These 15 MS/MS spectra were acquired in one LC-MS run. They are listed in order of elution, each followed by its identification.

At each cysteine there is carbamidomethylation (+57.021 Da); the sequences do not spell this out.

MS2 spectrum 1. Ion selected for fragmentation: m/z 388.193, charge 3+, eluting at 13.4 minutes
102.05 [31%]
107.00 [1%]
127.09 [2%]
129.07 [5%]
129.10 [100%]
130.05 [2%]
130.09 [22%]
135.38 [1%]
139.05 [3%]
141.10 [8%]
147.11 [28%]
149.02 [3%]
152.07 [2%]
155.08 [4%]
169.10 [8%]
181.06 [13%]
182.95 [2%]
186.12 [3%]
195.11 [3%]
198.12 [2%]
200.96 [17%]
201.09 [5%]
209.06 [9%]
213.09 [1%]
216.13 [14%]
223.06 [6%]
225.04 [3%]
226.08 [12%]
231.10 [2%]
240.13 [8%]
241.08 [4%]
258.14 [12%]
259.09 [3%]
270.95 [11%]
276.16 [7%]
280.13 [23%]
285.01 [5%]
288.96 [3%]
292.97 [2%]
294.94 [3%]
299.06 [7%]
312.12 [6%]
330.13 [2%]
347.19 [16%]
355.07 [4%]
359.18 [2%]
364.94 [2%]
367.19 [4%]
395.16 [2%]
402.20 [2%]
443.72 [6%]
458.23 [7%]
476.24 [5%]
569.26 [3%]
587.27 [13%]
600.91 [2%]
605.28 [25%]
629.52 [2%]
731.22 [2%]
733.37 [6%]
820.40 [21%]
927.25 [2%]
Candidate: ENVSKEEAEK (prob. 0.99)
Annotation: 129.10 y1-18; 130.09 y1-17; 147.11 y1; 226.08 b2-18; 258.14 y2-18; 276.16 y2; 312.12 int EEA-18; 330.13 int EEA; 347.19 y3; 367.19 y6(2+); 458.23 y4-18; 476.24 y4; 587.27 y5-18; 605.28 y5; 733.37 y6; 820.40 y7

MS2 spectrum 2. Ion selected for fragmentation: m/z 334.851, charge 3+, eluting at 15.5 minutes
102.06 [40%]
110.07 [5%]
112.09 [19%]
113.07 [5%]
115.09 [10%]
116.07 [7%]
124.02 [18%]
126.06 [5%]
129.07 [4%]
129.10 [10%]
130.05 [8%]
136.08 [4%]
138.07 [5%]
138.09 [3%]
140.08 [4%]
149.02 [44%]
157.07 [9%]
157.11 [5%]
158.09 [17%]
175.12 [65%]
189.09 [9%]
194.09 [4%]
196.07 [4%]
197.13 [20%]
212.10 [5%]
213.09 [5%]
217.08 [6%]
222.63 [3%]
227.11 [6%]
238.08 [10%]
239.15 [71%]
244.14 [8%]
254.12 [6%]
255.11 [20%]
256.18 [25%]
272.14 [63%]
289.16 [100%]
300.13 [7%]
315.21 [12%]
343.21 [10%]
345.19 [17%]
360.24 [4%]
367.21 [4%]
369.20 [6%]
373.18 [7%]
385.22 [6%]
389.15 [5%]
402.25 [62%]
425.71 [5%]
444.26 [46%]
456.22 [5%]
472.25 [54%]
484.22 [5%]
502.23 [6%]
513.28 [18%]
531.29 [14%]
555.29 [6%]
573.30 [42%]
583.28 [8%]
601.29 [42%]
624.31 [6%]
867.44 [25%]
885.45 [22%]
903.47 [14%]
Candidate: VRSEEINR (prob. 0.99)
Annotation: 102.06 Imm-E; 112.09 Imm-R-17; 157.11 y1-18; 158.09 y1-17; 175.12 y1; 189.09 int SE-28; 217.08 int SE; 239.15 b2-17; 244.14 int RS; 256.18 b2; 272.14 y2-17; 289.16 y2; 315.21 a3; 343.21 b3; 373.18 int RSE; 385.22 y3-17; 402.25 y3; 444.26 a4; 472.25 b4; 502.23 int RSEE; 513.28 y4-18; 531.29 y4; 573.30 a5; 583.28 b5-18; 601.29 b5; 885.45 y7-18; 903.47 y7

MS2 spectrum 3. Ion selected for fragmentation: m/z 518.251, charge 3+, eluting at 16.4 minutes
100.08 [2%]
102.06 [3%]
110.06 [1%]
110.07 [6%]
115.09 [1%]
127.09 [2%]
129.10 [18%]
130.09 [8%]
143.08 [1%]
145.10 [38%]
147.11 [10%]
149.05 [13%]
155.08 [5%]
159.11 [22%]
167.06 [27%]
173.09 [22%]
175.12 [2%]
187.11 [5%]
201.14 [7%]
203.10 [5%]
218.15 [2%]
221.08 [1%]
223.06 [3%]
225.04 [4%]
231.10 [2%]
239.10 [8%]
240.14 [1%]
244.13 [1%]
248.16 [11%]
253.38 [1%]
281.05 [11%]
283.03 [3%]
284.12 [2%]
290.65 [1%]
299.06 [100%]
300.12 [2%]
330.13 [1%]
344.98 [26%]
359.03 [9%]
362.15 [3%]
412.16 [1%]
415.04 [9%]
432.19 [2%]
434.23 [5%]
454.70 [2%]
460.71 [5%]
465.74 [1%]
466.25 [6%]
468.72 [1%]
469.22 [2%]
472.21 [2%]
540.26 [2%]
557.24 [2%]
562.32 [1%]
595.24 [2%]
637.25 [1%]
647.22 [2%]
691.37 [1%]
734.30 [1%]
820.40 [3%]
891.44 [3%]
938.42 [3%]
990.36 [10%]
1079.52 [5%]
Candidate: TAATESTAEEKADTK (prob. 0.99)
Annotation: 102.06 Imm-E; 129.10 y1-18; 130.09 y1-17; 145.10 a2; 147.11 y1; 155.08 b2-18; 173.09 b2; 244.13 b3; 248.16 y2; 330.13 int AEE; 434.23 y4; 540.26 y10(2+); 562.32 y5; 691.37 y6; 820.40 y7; 891.44 y8; 1079.52 y10

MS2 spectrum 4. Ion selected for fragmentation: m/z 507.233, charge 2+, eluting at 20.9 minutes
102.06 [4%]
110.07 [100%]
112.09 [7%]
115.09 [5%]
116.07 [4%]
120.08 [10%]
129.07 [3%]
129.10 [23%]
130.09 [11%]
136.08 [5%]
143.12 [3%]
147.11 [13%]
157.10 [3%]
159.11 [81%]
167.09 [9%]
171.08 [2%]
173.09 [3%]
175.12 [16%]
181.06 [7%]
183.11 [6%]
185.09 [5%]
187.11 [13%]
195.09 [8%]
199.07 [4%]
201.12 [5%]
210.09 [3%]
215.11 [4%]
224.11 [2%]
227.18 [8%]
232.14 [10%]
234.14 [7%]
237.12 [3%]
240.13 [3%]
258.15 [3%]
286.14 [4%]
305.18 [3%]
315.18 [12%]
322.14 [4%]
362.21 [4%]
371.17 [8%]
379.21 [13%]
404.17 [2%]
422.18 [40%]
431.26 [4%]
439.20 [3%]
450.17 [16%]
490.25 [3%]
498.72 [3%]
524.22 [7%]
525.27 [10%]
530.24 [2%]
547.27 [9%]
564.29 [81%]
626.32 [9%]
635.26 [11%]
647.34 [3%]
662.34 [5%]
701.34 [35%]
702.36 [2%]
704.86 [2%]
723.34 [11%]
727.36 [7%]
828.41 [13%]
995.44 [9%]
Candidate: [Gln->pyro-Glu]-QSGGHGQFGR (prob. 0.99)
Annotation: 110.07 Imm-H; 112.09 Imm-R-17; 120.08 Imm-F; 167.09 int GH-28; 171.08 a2; 175.12 y1; 181.06 b2-18; 195.09 int GH; 199.07 b2; 215.11 y2-17; 232.14 y2; 379.21 y3; 422.18 a5; 450.17 b5; 490.25 y4-17; 498.72 parent-17(2+); 547.27 y5-17; 564.29 y5; 635.26 b7; 701.34 y6
Likely interfering peptide: SVTTTYGASK (2+, m/z 507.76): 147.11 y1; 187.11 b2; 234.14 y2; 305.18 y3; 362.21 y4; 626.32 y6; 828.41 y8

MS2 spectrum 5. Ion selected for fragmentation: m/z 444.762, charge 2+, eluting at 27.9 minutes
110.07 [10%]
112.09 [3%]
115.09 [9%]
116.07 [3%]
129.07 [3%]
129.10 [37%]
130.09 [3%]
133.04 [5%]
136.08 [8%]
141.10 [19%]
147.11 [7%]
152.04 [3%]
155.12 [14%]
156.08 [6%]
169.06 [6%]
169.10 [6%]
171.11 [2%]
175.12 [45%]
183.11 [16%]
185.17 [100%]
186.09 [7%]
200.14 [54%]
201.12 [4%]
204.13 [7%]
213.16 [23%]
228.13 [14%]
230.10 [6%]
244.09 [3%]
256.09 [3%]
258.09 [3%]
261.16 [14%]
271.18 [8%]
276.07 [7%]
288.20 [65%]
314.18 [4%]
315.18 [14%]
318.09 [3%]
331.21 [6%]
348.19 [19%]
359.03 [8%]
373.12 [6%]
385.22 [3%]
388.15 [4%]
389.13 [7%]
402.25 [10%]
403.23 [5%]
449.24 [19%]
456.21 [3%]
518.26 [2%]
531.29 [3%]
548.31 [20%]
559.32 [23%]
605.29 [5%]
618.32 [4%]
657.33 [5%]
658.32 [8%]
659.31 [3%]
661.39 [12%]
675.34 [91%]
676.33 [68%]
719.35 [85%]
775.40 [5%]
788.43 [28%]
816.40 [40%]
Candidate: NLIVTSGGK (prob. 0.99)
Annotation: 129.10 y1-18; 130.09 y1-17; 147.11 y1; 200.14 a2; 204.13 y2; 228.13 b2; 261.16 y3; 348.19 y4; 449.24 y5; 548.31 y6; 661.39 y7
Likely interfering peptide: VLGSENIR (2+, m/z 444.25): 175.12 y1; 213.16 b2; 288.20 y2; 402.25 y3; 531.29 y4; 675.34 y6; 788.43 y7

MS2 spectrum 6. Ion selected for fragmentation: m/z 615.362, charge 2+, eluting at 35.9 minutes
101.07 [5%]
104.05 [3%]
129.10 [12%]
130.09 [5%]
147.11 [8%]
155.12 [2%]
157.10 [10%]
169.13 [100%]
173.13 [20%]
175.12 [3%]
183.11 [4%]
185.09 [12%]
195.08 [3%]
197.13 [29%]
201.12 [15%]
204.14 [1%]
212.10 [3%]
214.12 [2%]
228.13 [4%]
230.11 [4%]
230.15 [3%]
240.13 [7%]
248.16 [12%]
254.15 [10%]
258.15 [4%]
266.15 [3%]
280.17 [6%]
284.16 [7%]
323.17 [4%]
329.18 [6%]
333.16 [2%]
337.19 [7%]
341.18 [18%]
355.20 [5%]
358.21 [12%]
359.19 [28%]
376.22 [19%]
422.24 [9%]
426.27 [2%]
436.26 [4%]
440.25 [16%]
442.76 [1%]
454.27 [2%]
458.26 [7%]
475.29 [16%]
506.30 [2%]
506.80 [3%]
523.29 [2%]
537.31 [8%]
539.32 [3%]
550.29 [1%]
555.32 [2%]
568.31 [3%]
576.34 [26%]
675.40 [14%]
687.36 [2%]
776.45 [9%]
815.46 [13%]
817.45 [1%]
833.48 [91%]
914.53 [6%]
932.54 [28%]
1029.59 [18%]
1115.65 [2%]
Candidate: ISPVGTVTVQTK (prob. 0.99)
Annotation: 101.07 Imm-Q; 129.10 y1-18; 130.09 y1-17; 147.11 y1; 157.10 int VG; 169.13 int PV-28; 173.13 a2; 183.11 b2-18; 185.09 int SP; 197.13 int PV; 201.12 b2; 212.10 int QT-18; 228.13 int VQ; 230.11 int QT; 230.15 y2-18; 240.13 int VGT-18; 248.16 y2; 254.15 int PVG; 258.15 int VGT; 266.15 int SPV-18; 280.17 b3-18; 284.16 int SPV; 329.18 int TVQ; 341.18 int SPVG; 355.20 int PVGT; 358.21 y3-18; 359.19 y3-17; 376.22 y3; 426.27 a5; 436.26 b5-18; 454.27 b5; 458.26 y4-17; 475.29 y4; 506.30 y10-18(2+); 537.31 b6-18; 555.32 b6; 576.34 y5; 675.40 y6; 776.45 y7; 815.46 y8-18; 833.48 y8; 914.53 y9-18; 932.54 y9; 1029.59 y10

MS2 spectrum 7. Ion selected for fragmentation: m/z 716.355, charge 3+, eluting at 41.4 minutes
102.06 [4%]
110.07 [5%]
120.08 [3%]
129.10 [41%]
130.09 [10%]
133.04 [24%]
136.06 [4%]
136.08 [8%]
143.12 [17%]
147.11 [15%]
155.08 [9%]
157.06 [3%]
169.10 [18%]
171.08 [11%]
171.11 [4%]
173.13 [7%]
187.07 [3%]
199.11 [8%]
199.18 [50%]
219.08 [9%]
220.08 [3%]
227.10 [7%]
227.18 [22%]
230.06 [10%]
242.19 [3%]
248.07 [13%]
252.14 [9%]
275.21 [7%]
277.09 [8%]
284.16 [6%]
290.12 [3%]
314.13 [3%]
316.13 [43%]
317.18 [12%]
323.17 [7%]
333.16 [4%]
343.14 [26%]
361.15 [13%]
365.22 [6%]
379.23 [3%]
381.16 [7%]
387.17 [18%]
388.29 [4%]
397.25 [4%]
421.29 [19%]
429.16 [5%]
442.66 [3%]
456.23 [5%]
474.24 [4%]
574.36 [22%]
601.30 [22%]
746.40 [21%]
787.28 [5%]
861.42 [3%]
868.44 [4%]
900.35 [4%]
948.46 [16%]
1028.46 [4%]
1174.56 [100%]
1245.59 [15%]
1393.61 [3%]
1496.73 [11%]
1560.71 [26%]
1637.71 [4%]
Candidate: LLCSIPAM[Oxidation]APESDGDGELKK (prob. 0.99)
Annotation: 102.06 Imm-E; 129.10 y1-18; 130.09 y1-17; 133.04 Imm-C(cam); 147.11 y1; 169.10 int PA; 187.07 int GE; 199.11 int PE-28; 199.18 a2; 219.08 int AM[Oxidation]; 220.08 int CS-28; 227.10 int PE; 227.18 b2; 230.06 int CS-18; 242.19 int LK; 248.07 int CS; 275.21 y2; 290.12 int AM[Oxidation]A; 314.13 int PES; 316.13 int PAM[Oxidation]; 343.14 int LCS-18; 361.15 int LCS; 387.17 int PAM[Oxidation]A; 388.29 y3; 429.16 int PESD; 456.23 b4-18; 474.24 b4; 574.36 y5; 746.40 y7; 861.42 y8; 948.46 y9; 1174.56 y11; 1245.59 y12; 1496.73 y15-64; 1560.71 y15

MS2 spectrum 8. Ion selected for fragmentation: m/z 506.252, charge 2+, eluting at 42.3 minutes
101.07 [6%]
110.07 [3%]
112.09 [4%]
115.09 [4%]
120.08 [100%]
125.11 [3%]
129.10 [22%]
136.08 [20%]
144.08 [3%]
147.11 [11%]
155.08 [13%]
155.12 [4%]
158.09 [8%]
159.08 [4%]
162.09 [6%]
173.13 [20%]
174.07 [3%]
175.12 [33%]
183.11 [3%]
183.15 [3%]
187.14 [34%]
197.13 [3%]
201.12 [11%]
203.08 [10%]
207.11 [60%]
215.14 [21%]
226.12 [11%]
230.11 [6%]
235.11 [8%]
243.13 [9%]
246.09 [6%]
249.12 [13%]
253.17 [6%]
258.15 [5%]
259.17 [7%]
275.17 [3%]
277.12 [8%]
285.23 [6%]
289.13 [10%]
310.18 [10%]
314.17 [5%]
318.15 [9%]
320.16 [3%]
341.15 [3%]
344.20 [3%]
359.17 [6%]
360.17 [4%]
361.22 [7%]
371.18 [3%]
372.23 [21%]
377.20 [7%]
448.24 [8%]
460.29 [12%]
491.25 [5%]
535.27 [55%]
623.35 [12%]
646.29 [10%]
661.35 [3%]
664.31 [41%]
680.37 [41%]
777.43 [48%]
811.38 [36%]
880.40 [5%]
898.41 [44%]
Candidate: LSFESAAMR (prob. 0.99)
Annotation: 112.09 Imm-R-17; 120.08 Imm-F; 158.09 y1-17; 159.08 int SA; 173.13 a2; 175.12 y1; 183.11 b2-18; 201.12 b2; 203.08 int AM; 207.11 int SF-28; 230.11 int SAA; 235.11 int SF; 249.12 int FE-28; 277.12 int FE; 289.13 y2-17; 360.17 y3-17; 377.20 y3; 448.24 y4; 535.27 y5; 646.29 y6-18; 664.31 y6; 811.38 y7; 880.40 y8-18; 898.41 y8

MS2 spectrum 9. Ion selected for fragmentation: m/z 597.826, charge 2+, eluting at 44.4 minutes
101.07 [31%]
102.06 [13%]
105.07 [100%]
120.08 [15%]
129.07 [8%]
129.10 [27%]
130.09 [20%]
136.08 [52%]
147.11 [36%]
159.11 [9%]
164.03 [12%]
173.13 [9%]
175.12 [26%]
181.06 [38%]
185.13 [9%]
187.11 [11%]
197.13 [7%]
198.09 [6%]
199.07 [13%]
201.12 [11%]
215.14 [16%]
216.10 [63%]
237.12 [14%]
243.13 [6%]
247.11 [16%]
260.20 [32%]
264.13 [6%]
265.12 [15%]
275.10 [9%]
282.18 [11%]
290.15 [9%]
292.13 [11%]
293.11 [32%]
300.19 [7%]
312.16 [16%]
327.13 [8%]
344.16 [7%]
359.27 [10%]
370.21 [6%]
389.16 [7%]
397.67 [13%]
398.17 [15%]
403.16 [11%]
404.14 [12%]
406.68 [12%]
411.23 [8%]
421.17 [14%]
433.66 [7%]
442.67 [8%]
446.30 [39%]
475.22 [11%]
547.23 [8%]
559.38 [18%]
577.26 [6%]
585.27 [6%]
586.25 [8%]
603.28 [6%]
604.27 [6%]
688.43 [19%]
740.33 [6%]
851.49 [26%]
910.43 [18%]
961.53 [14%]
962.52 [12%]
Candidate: SQQYEISVLK (prob. 0.99)
Annotation: 102.06 Imm-E; 129.10 y1-18; 130.09 y1-17; 136.08 Imm-Y; 147.11 y1; 198.09 b2-18; 199.07 b2-17; 216.10 b2; 260.20 y2; 282.18 int ISV-18; 300.19 int ISV; 327.13 b3-17; 344.16 b3; 359.27 y3; 403.16 int QYE-18; 421.17 int QYE; 446.30 y4; 559.38 y5; 688.43 y6; 851.49 y7; 961.53 y8-18; 962.52 y8-17

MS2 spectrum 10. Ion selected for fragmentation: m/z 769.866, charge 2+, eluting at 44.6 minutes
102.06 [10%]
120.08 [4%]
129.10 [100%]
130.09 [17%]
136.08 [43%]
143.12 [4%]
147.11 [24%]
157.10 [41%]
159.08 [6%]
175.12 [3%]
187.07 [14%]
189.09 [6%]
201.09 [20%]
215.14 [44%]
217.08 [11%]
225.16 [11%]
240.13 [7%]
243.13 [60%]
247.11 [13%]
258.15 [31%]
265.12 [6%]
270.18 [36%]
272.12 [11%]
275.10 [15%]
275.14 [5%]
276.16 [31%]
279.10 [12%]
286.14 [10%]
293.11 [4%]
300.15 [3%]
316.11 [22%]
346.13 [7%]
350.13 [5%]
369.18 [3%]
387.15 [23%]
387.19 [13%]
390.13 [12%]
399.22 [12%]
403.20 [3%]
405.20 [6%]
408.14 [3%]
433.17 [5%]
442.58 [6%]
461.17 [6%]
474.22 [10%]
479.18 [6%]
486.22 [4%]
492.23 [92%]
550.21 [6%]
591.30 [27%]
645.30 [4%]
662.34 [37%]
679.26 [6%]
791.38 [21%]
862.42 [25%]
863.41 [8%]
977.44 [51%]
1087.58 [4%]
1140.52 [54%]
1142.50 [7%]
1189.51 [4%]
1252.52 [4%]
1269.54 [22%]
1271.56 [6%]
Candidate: GVIEYDAEAVSEEK (prob. 0.99)
Annotation: 102.06 Imm-E; 129.10 a2; 130.09 y1-17; 136.08 Imm-Y; 147.11 y1; 157.10 b2; 159.08 int DA-28; 187.07 int DA; 189.09 int SE-28; 201.09 int AE; 215.14 int IE-28; 217.08 int SE; 243.13 int IE; 258.15 y2-18; 265.12 int EY-28; 270.18 b3; 272.12 int AEA; 275.10 int EY-18; 276.16 y2; 279.10 int YD; 293.11 int EY; 300.15 int EAV; 316.11 int DAE; 346.13 int SEE; 350.13 int YDA; 387.19 y3-18; 390.13 int EYD-18; 399.22 b4; 405.20 y3; 408.14 int EYD; 474.22 y4-18; 479.18 int EYDA; 492.23 y4; 591.30 y5; 645.30 y6-17; 662.34 y6; 791.38 y7; 862.42 y8; 977.44 y9; 1140.52 y10; 1252.52 y11-17; 1269.54 y11

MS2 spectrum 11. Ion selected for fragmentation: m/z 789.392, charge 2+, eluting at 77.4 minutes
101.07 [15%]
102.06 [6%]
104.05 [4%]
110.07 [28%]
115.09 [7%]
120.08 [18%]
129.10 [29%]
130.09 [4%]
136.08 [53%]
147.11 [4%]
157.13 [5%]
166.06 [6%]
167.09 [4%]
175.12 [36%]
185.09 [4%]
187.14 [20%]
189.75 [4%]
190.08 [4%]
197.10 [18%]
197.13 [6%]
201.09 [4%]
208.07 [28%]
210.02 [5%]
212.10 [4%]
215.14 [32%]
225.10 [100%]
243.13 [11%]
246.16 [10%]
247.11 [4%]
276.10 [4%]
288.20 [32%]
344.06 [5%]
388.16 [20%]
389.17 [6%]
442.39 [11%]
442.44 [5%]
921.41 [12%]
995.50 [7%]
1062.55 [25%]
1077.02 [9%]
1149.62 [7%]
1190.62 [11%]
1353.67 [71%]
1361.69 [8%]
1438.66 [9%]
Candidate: SHYQTMQTLAEIR (prob. 0.90)
Annotation: 101.07 Imm-Q; 102.06 Imm-E; 104.05 Imm-M; 110.07 Imm-H; 136.08 Imm-Y; 175.12 y1; 187.14 int TL-28; 197.10 a2; 197.13 int TL-18; 201.09 int AE; 215.14 int TL; 225.10 b2; 243.13 int EI; 288.20 y2; 388.16 b3; 1062.55 y9; 1190.62 y10; 1353.67 y11

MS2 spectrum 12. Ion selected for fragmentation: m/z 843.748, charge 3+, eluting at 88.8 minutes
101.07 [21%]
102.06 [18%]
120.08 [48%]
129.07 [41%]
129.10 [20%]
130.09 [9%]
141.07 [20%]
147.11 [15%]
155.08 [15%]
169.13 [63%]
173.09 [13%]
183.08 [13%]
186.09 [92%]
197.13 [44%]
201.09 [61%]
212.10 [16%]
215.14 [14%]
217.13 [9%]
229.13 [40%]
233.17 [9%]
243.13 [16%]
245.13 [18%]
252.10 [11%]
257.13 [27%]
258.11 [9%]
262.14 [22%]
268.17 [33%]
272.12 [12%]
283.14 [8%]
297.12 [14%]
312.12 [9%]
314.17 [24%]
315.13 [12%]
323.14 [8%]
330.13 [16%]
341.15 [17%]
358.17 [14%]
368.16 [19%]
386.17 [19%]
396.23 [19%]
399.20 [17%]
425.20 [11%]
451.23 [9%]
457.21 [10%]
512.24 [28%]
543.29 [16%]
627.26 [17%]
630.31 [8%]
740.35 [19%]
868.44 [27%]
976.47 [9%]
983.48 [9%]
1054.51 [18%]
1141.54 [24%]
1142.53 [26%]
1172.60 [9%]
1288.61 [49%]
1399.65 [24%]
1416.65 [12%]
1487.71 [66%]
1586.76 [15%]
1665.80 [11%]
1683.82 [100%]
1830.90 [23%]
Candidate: AGGAEAELFPVAQFSADKLDSYDK (prob. 0.99)
Annotation: 101.07 a2; 102.06 Imm-E; 120.08 Imm-F; 129.07 b2; 129.10 y1-18; 130.09 y1-17; 147.11 y1; 169.13 int PV-28; 173.09 int AE-28; 183.08 int AE-18; 186.09 b3; 197.13 int PV; 201.09 int AE; 215.14 int EL-28; 217.13 int FP-28; 229.13 a4; 243.13 int EL; 245.13 int FP; 257.13 b4; 258.11 int GAE; 262.14 y2; 268.17 int PVA; 272.12 int AEA; 312.12 int EAE-18; 314.17 int AEL; 315.13 int GGAE; 330.13 int EAE; 358.17 a5; 368.16 b5-18; 386.17 b5; 396.23 int PVAQ; 425.20 y3; 457.21 b6; 512.24 y4; 543.29 int PVAQF; 627.26 y5; 740.35 y6; 868.44 y7; 983.48 y8; 1054.51 y9; 1141.54 y10; 1288.61 y11; 1399.65 y12-17; 1487.71 y13; 1683.82 y15; 1830.90 y16

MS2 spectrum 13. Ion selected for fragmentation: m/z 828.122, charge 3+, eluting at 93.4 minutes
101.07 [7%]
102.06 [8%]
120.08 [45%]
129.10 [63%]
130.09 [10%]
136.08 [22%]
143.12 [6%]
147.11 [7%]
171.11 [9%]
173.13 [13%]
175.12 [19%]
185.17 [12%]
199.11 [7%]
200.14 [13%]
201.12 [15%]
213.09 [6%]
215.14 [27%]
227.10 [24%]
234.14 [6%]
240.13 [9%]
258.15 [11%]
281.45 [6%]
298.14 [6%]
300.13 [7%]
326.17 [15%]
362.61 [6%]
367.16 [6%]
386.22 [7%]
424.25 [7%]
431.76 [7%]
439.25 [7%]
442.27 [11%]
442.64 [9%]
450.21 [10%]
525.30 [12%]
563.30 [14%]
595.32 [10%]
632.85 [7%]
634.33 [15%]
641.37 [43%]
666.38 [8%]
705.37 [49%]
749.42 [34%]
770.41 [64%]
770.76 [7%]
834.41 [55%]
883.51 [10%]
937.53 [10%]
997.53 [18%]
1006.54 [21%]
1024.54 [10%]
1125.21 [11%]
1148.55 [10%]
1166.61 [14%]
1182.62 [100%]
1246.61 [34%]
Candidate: EIKAPEVIGSLVGQNLEAALM[Oxidation]QR (prob. 0.90)
Annotation: 101.07 Imm-Q; 102.06 a1; 175.12 y1; 215.14 a2; 240.13 int IGS-18; 258.15 int IGS; 298.14 int APE; 300.13 int GQN; 326.17 b6-17(2+); 386.22 y3-64; 424.25 b4-18; 431.76 b8-18(2+); 439.25 int PEVI; 442.27 b4; 450.21 y3; 563.30 y4; 634.33 y5; 641.37 y6-64; 705.37 y6; 749.42 b7-18; 770.41 y7-64; 834.41 y7; 937.53 b9; 1182.62 y11-64; 1246.61 y11

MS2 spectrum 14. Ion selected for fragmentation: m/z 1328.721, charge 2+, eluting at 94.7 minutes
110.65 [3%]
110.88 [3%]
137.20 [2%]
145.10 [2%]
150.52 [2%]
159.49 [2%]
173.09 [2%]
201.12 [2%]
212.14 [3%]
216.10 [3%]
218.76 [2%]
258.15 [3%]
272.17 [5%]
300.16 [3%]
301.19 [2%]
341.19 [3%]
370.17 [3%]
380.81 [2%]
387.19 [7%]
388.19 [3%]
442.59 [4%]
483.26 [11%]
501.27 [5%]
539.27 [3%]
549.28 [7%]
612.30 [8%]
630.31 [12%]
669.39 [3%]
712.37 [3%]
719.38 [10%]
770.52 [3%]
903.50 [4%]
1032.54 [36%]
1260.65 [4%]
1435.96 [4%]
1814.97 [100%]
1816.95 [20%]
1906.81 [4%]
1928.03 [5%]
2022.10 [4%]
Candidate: TAASGIEVIPSGSILLDEALGIGGYPR (prob. 0.90)
Annotation: 145.10 a2; 173.09 b2; 201.12 int SI; 216.10 int ASG; 258.15 int SGI; 272.17 y2; 300.16 int GIE; 370.17 b5-18; 387.19 int SGIE; 388.19 b5; 483.26 b6-18; 501.27 b6; 549.28 y5; 612.30 b7-18; 630.31 b7; 719.38 y7; 903.50 y9; 1032.54 y10; 1260.65 y12; 1814.97 y18; 1928.03 y19

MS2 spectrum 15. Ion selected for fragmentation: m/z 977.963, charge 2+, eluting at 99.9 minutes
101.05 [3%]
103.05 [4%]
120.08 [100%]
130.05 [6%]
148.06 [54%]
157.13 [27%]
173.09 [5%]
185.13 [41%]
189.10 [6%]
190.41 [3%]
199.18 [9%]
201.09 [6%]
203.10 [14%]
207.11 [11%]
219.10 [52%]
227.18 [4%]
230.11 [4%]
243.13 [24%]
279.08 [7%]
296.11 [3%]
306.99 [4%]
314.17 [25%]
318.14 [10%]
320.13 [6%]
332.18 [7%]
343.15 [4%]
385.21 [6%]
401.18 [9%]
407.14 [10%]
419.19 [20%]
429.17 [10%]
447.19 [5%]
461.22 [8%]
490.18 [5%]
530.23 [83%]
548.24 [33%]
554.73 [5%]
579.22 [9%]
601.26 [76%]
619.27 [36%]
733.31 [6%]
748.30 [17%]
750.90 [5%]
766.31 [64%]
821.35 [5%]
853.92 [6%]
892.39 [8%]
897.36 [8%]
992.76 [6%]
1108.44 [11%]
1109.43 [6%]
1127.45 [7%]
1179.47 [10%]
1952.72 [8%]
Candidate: [Gln->pyro-Glu]-QTSFTAM[Oxidation]MQTALEAIIAE (prob. 0.90)
Annotation: 120.08 Imm-F; 130.05 y1-18; 148.06 y1; 157.13 int AL-28; 173.09 int TA; 185.13 int AL; 199.18 int II-28; 201.09 y2-18; 219.10 y2; 227.18 int II; 230.11 int QT; 243.13 int LE; 279.08 int M[Oxidation]M; 314.17 y3-18; 320.13 int TAM[Oxidation]; 332.18 y3; 385.21 int ALEA; 407.14 int M[Oxidation]MQ; 419.19 a4; 429.17 b4-18; 447.19 b4; 530.23 b5-18; 548.24 b5; 601.26 b6-18; 619.27 b6; 748.30 b7-18; 766.31 b7; 897.36 b8; 1108.44 b10-18; 1109.43 b10-17; 1179.47 b11-18

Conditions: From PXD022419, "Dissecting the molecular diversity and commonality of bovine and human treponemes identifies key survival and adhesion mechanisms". Recorded for this sample: organism: Treponema sp. T19; material: cell pellet. Protease: trypsin. Acquisition instrument: Q Exactive.